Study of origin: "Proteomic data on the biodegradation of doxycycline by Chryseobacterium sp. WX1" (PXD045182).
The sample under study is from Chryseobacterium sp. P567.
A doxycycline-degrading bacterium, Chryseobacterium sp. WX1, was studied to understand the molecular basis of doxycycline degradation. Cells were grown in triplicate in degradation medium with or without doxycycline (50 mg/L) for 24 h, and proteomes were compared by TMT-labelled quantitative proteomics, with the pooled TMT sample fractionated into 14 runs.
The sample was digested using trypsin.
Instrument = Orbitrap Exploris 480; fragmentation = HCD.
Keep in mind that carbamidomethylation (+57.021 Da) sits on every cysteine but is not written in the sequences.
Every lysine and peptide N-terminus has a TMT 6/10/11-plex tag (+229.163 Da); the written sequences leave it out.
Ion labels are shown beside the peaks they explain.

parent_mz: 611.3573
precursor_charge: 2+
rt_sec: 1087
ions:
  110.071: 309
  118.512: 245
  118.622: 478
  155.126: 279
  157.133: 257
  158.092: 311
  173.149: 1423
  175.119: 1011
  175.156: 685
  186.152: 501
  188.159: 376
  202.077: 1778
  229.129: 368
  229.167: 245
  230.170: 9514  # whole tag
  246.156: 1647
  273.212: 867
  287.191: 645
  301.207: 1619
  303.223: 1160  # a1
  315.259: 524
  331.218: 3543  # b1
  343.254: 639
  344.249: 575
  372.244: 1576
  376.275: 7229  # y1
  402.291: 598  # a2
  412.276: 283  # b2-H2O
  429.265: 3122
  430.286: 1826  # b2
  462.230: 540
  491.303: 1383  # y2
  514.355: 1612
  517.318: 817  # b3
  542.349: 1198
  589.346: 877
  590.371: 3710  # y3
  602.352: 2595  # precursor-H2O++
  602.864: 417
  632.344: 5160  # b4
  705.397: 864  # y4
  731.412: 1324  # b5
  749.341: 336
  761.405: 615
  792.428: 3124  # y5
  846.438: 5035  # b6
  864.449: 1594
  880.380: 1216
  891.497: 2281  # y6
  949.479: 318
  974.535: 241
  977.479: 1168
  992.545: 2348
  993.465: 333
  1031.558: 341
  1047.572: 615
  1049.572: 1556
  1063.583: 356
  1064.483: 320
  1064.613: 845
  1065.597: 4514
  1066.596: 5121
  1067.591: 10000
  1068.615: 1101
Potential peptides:
1. TVSDVDK - high, 99%
PTMs: only the fixed ones
Calculated mass: 1220.7018 Da
Matched intensity: 47%
Bonds covered: 6 of 6
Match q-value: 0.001
Measured neutral mass: 1220.700 Da
Termini: one end was not made by the enzyme
Order not shown by the fragments: none